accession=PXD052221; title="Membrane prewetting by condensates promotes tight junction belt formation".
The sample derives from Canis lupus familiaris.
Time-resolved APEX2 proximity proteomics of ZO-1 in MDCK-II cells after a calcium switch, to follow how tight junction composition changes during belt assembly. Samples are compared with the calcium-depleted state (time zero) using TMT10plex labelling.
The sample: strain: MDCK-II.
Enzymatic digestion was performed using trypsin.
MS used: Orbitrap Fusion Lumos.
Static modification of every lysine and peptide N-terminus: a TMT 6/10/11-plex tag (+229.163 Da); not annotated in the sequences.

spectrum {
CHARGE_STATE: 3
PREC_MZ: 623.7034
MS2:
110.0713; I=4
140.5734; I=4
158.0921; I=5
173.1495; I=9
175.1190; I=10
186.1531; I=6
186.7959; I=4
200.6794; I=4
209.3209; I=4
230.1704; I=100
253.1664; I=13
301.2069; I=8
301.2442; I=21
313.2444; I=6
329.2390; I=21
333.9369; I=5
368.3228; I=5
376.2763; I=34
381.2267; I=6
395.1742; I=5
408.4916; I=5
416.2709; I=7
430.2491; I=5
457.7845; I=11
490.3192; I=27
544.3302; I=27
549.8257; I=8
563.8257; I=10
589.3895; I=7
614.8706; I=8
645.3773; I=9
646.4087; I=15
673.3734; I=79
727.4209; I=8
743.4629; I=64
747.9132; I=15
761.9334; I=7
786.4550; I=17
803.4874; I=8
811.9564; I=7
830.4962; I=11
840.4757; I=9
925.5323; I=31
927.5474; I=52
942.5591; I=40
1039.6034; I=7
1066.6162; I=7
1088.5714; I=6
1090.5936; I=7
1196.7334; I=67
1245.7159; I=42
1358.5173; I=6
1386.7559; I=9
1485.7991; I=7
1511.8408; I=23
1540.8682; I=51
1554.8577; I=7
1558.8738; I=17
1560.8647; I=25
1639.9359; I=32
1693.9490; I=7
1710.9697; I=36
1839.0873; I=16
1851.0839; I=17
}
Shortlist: {"VSQELRPSPGVNK": "99%"}
Mods: only the fixed ones
Formula: C76[13C]8H143N21[15N]2O24
Monoisotopic mass: 1868.0885 Da
Precursor error: -0.1 ppm
Share of listed intensity explained: 62%
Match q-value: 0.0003
Identified fragments: {"y1 +K": 376.2763, "y2 +N": 490.3192, "y3 +V": 589.3895, "y4 +G": 646.4087, "y5 +P": 743.4629, "y6 +S": 830.4962, "y7 +P": 927.5474, "y9 +LR": 1196.7334, "y11(2+) +QE": 727.4209, "y12 +S": 1540.8682, "b1 +V": 329.2390, "b2 +S": 416.2709, "b3 +Q": 544.3302, "b4 +E": 673.3734, "b5 +L": 786.4550, "b6 +R": 942.5591, "b7 +P": 1039.6034, "b8(2+) +S": 563.8257, "y8-NH3": 1066.6162, "y12-H2O(2+)": 761.9334, "b6-NH3": 925.5323, "a1": 301.2442, "a4": 645.3773, "tag ion": 230.1704}